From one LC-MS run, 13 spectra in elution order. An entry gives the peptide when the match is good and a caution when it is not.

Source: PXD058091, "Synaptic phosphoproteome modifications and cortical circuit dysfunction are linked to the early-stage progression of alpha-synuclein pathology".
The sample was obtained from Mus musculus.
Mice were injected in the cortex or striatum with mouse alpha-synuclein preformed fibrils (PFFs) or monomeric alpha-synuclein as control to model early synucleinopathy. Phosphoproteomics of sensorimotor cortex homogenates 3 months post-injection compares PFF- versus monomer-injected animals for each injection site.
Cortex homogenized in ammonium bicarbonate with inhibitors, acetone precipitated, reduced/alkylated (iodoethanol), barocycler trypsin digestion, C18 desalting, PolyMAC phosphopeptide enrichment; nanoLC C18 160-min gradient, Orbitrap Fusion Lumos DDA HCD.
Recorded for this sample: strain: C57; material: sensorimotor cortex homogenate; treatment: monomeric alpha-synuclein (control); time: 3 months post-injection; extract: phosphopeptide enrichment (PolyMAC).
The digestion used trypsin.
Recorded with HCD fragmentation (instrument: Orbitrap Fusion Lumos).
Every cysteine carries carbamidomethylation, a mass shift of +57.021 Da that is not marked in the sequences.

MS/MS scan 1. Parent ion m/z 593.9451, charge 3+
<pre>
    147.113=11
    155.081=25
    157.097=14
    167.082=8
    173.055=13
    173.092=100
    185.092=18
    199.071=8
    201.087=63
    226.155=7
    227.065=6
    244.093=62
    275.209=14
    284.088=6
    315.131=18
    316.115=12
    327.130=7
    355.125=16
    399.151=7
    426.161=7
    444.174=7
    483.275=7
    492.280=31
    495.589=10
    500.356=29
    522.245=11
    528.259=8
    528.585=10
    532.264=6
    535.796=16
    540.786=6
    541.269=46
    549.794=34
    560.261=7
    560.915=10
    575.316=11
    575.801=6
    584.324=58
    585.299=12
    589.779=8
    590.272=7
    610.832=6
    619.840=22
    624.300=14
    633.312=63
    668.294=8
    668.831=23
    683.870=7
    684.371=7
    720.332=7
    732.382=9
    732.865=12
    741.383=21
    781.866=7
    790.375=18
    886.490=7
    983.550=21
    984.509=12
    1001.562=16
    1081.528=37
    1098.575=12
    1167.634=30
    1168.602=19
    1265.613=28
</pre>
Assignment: AEDGAAPSPSSET[Phospho]PKKK (70%); else AEDGAAPSPSS[Phospho]ETPKKK (15%); else AEDGAAPSPS[Phospho]SETPKKK (10%)
Positional isomers that this scan does not fully resolve.
Fragment matches for the first candidate:
147.113	y1
275.209	y2
500.356	y4
1081.528	y9
541.269	y9(2+)
1265.613	y11
633.312	y11(2+)
668.831	y12(2+)
732.865	y14(2+)
790.375	y15(2+)
201.087	b2
316.115	b3
444.174	b5
886.490	y8-H3PO4
983.550	y9-H3PO4
492.280	y9-H3PO4(2+)
532.264	y9-H2O(2+)
535.796	y10-H3PO4(2+)
1167.634	y11-H3PO4
584.324	y11-H3PO4(2+)
624.300	y11-H2O(2+)
619.840	y12-H3PO4(2+)
683.870	y14-H3PO4(2+)
741.383	y15-H3PO4(2+)
781.866	y15-NH3(2+)
355.125	b4-H2O
426.161	b5-H2O
173.092	a2
157.097	int. PS-CO
167.082	int. PS-H2O
173.055	int. DG
185.092	int. PS
226.155	int. PK
244.093	int. DGA
315.131	int. DGAA
684.371	y14-H3PO4(2+) 13C

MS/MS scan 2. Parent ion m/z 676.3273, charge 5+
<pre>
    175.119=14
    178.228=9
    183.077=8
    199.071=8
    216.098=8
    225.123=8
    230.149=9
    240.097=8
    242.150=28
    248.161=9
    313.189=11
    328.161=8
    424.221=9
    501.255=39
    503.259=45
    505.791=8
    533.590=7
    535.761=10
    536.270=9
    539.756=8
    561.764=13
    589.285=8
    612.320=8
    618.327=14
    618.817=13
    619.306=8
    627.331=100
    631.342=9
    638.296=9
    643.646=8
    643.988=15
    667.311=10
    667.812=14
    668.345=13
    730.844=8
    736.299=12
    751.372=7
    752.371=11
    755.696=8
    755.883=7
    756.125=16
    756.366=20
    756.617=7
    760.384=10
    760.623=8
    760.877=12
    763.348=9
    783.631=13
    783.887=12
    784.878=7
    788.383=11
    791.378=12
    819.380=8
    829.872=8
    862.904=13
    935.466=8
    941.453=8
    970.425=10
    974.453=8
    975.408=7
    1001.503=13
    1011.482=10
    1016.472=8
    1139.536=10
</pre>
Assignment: IQAQQQATKPSKEVSGPNETSS[Phospho]PGSEKPSGSR (65%); else IQAQQQATKPSKEVS[Phospho]GPNETSSPGSEKPSGSR (10%); else IQAQQQATKPSKEVSGPNETS[Phospho]SPGSEKPSGSR (5%); else IQAQQQATKPSKEVSGPNET[Phospho]SSPGSEKPSGSR (5%)
Positional isomers that this scan does not fully resolve.
Fragment matches for the first candidate:
175.119	y1
503.259	y5
631.342	y6
760.384	y7
424.221	y8(2+)
1001.503	y10
501.255	y10(2+)
970.425	y19(2+)
242.150	b2
313.189	b3
535.761	y11-H3PO4(2+)
225.123	b2-NH3
751.372	b7-NH3
328.161	int. QAQ

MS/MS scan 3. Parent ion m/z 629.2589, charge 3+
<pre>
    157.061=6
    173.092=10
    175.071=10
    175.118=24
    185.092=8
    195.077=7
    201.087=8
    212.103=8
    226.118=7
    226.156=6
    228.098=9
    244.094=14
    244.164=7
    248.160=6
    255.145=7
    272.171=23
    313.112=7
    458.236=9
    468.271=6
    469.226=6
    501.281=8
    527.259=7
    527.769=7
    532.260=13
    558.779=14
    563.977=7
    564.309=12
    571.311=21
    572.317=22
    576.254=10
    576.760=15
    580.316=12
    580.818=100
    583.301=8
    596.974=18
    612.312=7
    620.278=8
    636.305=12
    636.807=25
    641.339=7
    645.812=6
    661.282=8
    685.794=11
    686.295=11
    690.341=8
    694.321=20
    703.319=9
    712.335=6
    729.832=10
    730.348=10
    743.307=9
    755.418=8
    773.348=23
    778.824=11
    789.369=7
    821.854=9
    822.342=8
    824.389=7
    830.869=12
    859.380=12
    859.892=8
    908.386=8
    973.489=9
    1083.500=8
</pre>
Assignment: AGDSADMSPCRS[Phospho]PTTPR (80%); else AGDSADMSPCRSPTT[Phospho]PR (5%)
Positional isomers that this scan does not fully resolve.
Fragment matches for the first candidate:
175.118	y1
272.171	y2
571.311	y5
576.254	y9(2+)
821.854	y14(2+)
244.094	b3
255.145	y2-NH3
527.259	y9-H3PO4(2+)
636.305	y11-H3PO4(2+)
313.112	b4-H2O

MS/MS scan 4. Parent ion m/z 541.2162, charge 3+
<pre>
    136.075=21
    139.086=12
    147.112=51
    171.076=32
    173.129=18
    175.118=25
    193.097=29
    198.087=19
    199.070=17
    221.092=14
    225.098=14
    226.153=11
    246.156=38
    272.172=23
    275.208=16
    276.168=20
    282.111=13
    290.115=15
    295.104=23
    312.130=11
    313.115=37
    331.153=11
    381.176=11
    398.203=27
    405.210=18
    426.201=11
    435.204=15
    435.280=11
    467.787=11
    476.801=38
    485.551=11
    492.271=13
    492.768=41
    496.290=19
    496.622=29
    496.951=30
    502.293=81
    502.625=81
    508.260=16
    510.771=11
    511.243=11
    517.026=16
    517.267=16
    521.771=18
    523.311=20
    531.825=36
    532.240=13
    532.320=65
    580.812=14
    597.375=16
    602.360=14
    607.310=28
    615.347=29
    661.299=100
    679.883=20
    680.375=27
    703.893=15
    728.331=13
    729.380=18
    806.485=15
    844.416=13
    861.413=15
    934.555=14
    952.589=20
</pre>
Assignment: S[Phospho]PDCTHDNPLETR (80%); else SPDCT[Phospho]HDNPLETR (5%)
Positional isomers that this scan does not fully resolve.
Fragment matches for the first candidate:
175.118	y1
276.168	y2
405.210	y3
615.347	y5
729.380	y6
844.416	y7
485.551	y12(3+)
282.111	b3-H3PO4

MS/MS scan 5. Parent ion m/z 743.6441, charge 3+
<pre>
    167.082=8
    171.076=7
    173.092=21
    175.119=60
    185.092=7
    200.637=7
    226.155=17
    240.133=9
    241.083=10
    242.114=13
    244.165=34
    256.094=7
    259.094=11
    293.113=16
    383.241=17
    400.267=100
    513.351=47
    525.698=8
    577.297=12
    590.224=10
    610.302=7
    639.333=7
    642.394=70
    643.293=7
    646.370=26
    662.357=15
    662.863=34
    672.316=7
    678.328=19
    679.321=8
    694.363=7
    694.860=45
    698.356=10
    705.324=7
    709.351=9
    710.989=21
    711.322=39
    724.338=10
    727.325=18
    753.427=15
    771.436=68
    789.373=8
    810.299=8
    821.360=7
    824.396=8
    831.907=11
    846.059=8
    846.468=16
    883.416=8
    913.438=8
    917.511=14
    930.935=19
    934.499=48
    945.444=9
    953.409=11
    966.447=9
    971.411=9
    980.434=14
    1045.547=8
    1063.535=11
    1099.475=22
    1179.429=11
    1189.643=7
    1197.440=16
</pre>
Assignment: TAS[Phospho]ETRS[Phospho]EGSEYEEIPKR (40%); else TAS[Phospho]ETRSEGS[Phospho]EYEEIPKR (30%); else TAS[Phospho]ET[Phospho]RSEGSEYEEIPKR (15%); else TASETRS[Phospho]EGS[Phospho]EYEEIPKR (5%)
Positional isomers that this scan does not fully resolve.
Fragment matches for the first candidate:
175.119	y1
400.267	y3
200.637	y3(2+)
513.351	y4
642.394	y5
771.436	y6
934.499	y7
1063.535	y8
173.092	b2
383.241	y3-NH3
753.427	y6-H2O
821.360	y13-H2O(2+)
831.907	y14-H3PO4(2+)
242.114	b3-H3PO4
1197.440	b11-H3PO4
710.989	p-H3PO4(3+)
226.155	int. PK
241.083	int. EE-H2O
259.094	int. EE
293.113	int. EY
711.322	p-H3PO4(3+) 13C

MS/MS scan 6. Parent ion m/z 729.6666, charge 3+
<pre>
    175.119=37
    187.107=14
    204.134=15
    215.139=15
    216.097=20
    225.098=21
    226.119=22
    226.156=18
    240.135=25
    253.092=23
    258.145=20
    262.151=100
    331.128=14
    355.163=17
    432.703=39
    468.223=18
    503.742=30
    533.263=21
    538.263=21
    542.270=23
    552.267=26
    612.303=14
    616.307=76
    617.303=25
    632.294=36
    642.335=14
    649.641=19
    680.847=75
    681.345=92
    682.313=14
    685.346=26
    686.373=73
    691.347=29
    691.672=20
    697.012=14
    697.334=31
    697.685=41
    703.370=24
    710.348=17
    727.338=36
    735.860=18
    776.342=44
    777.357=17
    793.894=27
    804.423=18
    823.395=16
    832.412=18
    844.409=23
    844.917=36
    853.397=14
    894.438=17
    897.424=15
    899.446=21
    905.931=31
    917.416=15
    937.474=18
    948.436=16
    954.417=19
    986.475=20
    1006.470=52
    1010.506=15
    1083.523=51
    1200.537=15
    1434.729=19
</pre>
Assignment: AAHDALRSDS[Phospho]PPLCPAADSR (55%); else AAHDALRS[Phospho]DSPPLCPAADSR (30%)
Positional isomers that this scan does not fully resolve.
Fragment matches for the first candidate:
175.119	y1
262.151	y2
616.307	y6
776.342	y7
986.475	y9
1083.523	y10
542.270	y10(2+)
954.417	y17(2+)
216.097	y4-NH3(2+)
533.263	y10-H2O(2+)
804.423	b8-H2O
1006.470	b10-H3PO4
503.742	b10-H3PO4(2+)
552.267	b11-H3PO4(2+)
697.012	p-H3PO4(3+)
240.135	int. PAA
355.163	int. PAAD

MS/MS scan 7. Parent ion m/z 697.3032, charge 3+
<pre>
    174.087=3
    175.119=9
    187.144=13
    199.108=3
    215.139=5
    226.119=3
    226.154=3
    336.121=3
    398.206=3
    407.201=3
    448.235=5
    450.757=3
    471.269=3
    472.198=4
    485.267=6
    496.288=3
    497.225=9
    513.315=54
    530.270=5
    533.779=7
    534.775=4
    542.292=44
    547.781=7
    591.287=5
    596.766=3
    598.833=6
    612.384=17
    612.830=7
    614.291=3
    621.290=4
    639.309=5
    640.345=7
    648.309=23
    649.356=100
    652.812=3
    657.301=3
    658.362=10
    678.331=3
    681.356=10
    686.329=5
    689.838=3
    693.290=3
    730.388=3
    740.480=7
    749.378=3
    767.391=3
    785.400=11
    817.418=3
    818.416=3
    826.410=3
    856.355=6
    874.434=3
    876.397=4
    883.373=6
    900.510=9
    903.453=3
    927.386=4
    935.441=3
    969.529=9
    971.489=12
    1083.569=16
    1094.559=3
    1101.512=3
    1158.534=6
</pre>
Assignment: RTSETS[Phospho]IS[Phospho]PPGSSIGSPNR (30%); else RTS[Phospho]ETSIS[Phospho]PPGSSIGSPNR (25%); else RTSET[Phospho]SIS[Phospho]PPGSSIGSPNR (20%); else RT[Phospho]SETSIS[Phospho]PPGSSIGSPNR (10%)
Positional isomers that this scan does not fully resolve.
Fragment matches for the first candidate:
175.119	y1
530.270	y5
730.388	y7
817.418	y8
874.434	y9
971.489	y10
534.775	y11(2+)
818.416	y8 13C

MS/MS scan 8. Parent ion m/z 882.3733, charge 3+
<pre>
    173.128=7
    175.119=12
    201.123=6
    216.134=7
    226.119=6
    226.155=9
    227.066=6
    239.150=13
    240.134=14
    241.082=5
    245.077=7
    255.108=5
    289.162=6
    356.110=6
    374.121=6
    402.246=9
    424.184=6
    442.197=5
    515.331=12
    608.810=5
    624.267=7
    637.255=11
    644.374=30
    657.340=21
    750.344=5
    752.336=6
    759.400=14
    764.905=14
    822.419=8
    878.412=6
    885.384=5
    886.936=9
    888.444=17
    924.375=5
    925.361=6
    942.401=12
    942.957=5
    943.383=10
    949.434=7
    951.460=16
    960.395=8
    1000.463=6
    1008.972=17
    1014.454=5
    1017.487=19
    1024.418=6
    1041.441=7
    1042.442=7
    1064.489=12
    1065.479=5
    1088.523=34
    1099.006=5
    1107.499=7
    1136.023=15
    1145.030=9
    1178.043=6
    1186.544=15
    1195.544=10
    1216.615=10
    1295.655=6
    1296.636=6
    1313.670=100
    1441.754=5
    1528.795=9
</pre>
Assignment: SLNPQKSGEEEDS[Phospho]GSAAQLGMCNR (45%); else SLNPQKS[Phospho]GEEEDSGSAAQLGMCNR (30%); else SLNPQKSGEEEDSGS[Phospho]AAQLGMCNR (5%)
Positional isomers that this scan does not fully resolve.
Fragment matches for the first candidate:
175.119	y1
289.162	y2
637.255	y5
750.344	y6
949.434	y8
1107.499	y10
201.123	b2
173.128	a2

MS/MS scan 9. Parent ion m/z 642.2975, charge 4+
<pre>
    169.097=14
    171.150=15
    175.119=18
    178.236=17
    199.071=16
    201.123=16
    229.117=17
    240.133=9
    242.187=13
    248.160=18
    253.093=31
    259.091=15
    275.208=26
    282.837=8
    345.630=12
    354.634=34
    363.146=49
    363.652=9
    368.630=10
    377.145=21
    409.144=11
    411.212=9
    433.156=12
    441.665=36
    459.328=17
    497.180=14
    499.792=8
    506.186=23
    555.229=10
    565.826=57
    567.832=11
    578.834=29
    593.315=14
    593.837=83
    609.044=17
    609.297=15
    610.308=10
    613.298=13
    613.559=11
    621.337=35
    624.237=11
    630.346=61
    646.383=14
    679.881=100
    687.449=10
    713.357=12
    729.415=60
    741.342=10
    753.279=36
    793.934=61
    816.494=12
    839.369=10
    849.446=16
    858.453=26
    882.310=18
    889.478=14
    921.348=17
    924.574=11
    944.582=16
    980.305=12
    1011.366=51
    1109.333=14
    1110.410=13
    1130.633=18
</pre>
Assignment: DHS[Phospho]SQSEEEVVEGEKEVEALKK (50%); else DHSS[Phospho]QSEEEVVEGEKEVEALKK (30%); else DHSSQS[Phospho]EEEVVEGEKEVEALKK (15%)
Positional isomers that this scan does not fully resolve.
Fragment matches for the first candidate:
275.208	y2
459.328	y4
687.449	y6
816.494	y7
944.582	y8
1130.633	y10
565.826	y10(2+)
630.346	y11(2+)
679.881	y12(2+)
729.415	y13(2+)
793.934	y14(2+)
858.453	y15(2+)
253.093	b2
980.305	b8
1109.333	b9
621.337	y11-H2O(2+)
849.446	y15-H2O(2+)
409.144	b4-H3PO4
624.237	b6-H3PO4
753.279	b7-H3PO4
377.145	b7-H3PO4(2+)
882.310	b8-H3PO4
441.665	b8-H3PO4(2+)
1011.366	b9-H3PO4
506.186	b9-H3PO4(2+)
201.123	int. EV-CO
229.117	int. EV
242.187	int. LK
259.091	int. EE

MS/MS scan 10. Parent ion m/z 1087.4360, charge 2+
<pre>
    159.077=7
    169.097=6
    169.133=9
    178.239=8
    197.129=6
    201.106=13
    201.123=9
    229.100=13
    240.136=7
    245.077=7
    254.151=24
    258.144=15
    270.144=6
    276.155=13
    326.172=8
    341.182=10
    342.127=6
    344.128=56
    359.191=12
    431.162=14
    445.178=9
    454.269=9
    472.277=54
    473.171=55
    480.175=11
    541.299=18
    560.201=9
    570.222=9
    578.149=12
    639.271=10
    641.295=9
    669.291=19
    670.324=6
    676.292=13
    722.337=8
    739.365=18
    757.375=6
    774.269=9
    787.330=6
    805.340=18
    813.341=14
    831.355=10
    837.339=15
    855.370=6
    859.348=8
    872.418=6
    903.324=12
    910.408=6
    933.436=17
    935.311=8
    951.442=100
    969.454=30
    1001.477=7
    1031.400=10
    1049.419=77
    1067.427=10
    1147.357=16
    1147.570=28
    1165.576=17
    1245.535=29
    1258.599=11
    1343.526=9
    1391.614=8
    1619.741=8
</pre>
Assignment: ASLSPMDEPVPDS[Phospho]ES[Phospho]PVEK (85%)
Fragment matches:
276.155	y2
472.277	y4
639.271	y5
935.311	y7
1343.526	y11
159.077	b2
359.191	b4
831.355	b8
258.144	y2-H2O
454.269	y4-H2O
541.299	y5-H3PO4
837.339	y7-H3PO4
1049.419	y9-H3PO4
1245.535	y11-H3PO4
859.348	y15-H3PO4(2+)
254.151	b3-H2O
341.182	b4-H2O
813.341	b8-H2O
910.408	b9-H2O
326.172	int. EPV
342.127	int. DEP
344.128	int. PMD
431.162	int. SPMD
473.171	int. PMDE
570.222	int. PMDEP
669.291	int. PMDEPV

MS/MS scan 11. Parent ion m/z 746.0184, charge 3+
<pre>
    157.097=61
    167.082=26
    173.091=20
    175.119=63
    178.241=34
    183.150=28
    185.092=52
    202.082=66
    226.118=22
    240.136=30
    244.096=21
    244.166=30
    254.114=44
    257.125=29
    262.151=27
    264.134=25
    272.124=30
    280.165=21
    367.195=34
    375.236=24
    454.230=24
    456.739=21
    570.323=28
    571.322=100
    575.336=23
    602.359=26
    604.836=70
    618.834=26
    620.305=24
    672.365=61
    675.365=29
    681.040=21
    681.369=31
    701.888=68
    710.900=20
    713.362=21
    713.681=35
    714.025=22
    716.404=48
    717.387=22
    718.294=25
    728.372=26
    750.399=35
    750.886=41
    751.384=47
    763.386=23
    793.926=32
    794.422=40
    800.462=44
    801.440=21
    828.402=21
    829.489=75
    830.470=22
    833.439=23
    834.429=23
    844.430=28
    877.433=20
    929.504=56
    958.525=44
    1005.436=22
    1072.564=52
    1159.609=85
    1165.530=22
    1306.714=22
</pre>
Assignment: SPSLS[Phospho]PSPPS[Phospho]PIEKTPLGER (85%); else SPSLSPS[Phospho]PPS[Phospho]PIEKTPLGER (10%)
Positional isomers that this scan does not fully resolve.
Fragment matches for the first candidate:
175.119	y1
571.322	y5
672.365	y6
800.462	y7
929.504	y8
570.323	y10(2+)
185.092	b2
272.124	b3
456.739	y8-NH3(2+)
604.836	y11-H3PO4(2+)
701.888	y13-H3PO4(2+)
793.926	y15-H3PO4(2+)
877.433	y16-H3PO4(2+)
167.082	b2-H2O
254.114	b3-H2O
367.195	b4-H2O
454.230	b5-H3PO4
157.097	a2
713.362	p-H3PO4(3+)
794.422	y15-H3PO4(2+) 13C

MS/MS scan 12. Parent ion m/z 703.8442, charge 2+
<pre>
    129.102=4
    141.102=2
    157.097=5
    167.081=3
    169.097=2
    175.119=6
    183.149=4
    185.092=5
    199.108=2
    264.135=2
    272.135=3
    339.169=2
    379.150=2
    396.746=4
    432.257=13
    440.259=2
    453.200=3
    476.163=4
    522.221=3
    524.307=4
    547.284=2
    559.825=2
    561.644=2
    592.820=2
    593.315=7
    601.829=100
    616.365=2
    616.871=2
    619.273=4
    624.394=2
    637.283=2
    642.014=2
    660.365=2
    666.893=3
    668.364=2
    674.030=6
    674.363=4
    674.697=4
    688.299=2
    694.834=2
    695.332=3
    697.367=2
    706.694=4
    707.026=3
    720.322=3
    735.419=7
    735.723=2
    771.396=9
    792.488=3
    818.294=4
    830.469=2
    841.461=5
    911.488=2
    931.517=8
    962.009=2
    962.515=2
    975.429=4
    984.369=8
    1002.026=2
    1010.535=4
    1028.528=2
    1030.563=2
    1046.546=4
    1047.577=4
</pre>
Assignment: TLRGPS[Phospho]EGPSLGR (35%); else T[Phospho]LRGPSEGPSLGR (15%); else TLRGPSEGPS[Phospho]LGR (5%)
Positional isomers that this scan does not fully resolve.
Fragment matches for the first candidate:
175.119	y1
432.257	y4
975.429	b9
697.367	y7-H2O
694.834	p-H2O(2+)
695.332	p-NH3(2+)

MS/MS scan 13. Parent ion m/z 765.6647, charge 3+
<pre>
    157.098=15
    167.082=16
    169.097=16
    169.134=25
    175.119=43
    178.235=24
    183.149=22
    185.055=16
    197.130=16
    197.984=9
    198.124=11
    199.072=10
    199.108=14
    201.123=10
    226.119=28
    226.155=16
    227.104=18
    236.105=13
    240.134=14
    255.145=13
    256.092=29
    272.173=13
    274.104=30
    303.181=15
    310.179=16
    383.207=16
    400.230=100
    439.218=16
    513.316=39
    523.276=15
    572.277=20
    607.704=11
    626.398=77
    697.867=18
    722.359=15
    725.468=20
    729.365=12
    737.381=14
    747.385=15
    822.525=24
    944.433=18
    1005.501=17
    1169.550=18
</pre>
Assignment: DSALQDTDDS[Phospho]DDDPVLIPGAR (55%); else DSALQDT[Phospho]DDSDDDPVLIPGAR (25%); else DS[Phospho]ALQDTDDSDDDPVLIPGAR (5%)
Positional isomers that this scan does not fully resolve.
Fragment matches for the first candidate:
175.119	y1
303.181	y3
400.230	y4
513.316	y5
626.398	y6
725.468	y7
822.525	y8
274.104	b3
383.207	y4-NH3
185.055	b2-H2O
256.092	b3-H2O
169.134	int. PV-CO
197.130	int. PV
226.119	int. PGA